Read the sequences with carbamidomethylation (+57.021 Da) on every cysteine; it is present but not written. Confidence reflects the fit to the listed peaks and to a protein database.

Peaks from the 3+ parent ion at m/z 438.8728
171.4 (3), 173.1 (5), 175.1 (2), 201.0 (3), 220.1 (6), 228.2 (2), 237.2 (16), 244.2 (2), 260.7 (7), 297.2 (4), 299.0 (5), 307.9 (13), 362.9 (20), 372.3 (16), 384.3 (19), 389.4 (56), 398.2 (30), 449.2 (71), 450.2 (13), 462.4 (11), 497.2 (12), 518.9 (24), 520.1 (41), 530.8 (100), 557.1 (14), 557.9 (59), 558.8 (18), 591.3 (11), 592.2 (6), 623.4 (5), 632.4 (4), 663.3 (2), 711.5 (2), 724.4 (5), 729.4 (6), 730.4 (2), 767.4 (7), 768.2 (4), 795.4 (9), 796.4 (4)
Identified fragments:
- y_1, 175.1
- b_2, 237.2
- y_5(2+), 260.7
- b_7(2+), 362.9
- b_8-18(2+), 389.4
- b_8(2+), 398.2
- y_4, 449.2
- y_4 iso1, 450.2
- b_10(2+), 462.4
- y_5, 520.1
- y_11-18(2+), 530.8
- y_6, 591.3
- b_6, 623.4
- b_7, 724.4
- b_8, 795.4
- b_8 iso1, 796.4
Rank 1: VHPAM(ox)ATAAGGCR
P(correct): 0.99
PTMs: oxidation on M5
Elemental formula: C52H87N19O17S2
Calculated mass: 1313.5969 Da
Precursor mass error: -0.2 ppm
Explained intensity: 63%
Backbone bonds with an ion: 7 of 12
Source protein: Splicing factor 1 (Sf1, F6SRV1)
Protein positions: 143-155
Organism: Mus musculus
Neutral mass: 1313.597 Da
Order taken from the database: V1-H2, P3-A6, G11-C12

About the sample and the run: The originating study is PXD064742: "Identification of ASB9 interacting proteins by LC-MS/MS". organism=Mus musculus. The sample: material: testis lysate; treatment: immunoprecipitation with anti-ASB9 antibody; extract: ASB9 immunoprecipitate, in-gel digest. Cleaved with trypsin. The measurements were made on LTQ Orbitrap Velos. MS2 resolution: low (0.5 m/z tolerance).